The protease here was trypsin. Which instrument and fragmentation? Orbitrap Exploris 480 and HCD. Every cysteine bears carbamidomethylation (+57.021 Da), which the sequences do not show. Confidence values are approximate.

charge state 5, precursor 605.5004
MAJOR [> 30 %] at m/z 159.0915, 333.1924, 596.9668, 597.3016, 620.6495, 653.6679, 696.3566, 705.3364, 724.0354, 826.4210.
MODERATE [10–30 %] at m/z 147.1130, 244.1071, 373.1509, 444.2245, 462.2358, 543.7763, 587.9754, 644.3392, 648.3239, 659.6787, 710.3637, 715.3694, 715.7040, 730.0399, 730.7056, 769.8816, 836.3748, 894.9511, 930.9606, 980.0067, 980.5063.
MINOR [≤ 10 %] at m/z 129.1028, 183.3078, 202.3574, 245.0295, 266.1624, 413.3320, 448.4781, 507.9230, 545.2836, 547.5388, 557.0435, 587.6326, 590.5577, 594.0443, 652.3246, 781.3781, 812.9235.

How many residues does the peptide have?
25 residues in total.

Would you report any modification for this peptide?
No, none to report.

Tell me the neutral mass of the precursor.
That works out to 3022.466 Da: (m/z − 1.00728) × 5.

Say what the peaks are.
y1 = 147.11, y2 = 333.19, y3 = 462.24, y5 = 705.34, y6 = 836.37, b13++ = 769.88, b14++ = 826.42, b15++ = 894.95, b15+++ = 596.97, b16+++ = 620.65, b17++ = 980.01, b17+++ = 653.67, b18+++ = 696.36, b19+++ = 730.04, y1-H2O = 129.10, y3-H2O = 444.22, internal GW = 244.11, internal GWE = 373.15, imm. W = 159.09, b15+++ M+1 = 597.30, b17++ M+1 = 980.51

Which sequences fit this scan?
EGMLRRQHTEAQTLHAVQTMGWEWK
Chance of being right: 0.99
Also possible: none

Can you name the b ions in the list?
b13, b14, b15, b16, b17, b18 and b19.

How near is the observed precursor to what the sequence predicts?
m/z calculated: 605.5004. Resulting error: +0.1 ppm.